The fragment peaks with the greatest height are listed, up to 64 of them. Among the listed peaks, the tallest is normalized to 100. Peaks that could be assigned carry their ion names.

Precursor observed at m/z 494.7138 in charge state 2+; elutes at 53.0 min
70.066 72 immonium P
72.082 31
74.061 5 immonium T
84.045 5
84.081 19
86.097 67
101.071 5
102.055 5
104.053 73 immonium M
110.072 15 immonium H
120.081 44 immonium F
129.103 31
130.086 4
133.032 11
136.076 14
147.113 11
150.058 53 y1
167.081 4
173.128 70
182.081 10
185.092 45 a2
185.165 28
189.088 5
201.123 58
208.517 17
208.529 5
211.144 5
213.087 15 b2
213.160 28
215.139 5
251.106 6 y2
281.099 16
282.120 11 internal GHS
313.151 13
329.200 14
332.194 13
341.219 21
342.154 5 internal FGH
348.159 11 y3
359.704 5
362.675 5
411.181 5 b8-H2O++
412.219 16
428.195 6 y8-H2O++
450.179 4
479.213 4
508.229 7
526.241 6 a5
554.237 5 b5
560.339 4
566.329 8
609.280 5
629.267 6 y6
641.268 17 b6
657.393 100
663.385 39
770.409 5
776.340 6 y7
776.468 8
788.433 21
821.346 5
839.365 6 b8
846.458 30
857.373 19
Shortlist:
* DPFGHSPTM, probability 0.99
Formula: C43H61N11O14S
Calculated mass: 987.4120 Da
Share of listed intensity explained: 34%
Protein match: Alpha-mannosidase 2 (MAN2A1, Q16706)
Protein positions: 289-297
Stretches of unproven order: D1-P2, G4-H5

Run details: The origin of the sample is Homo sapiens. The experiment did not involve protease digestion of the sample. The mass spectrometer used for acquisition was orbitrap.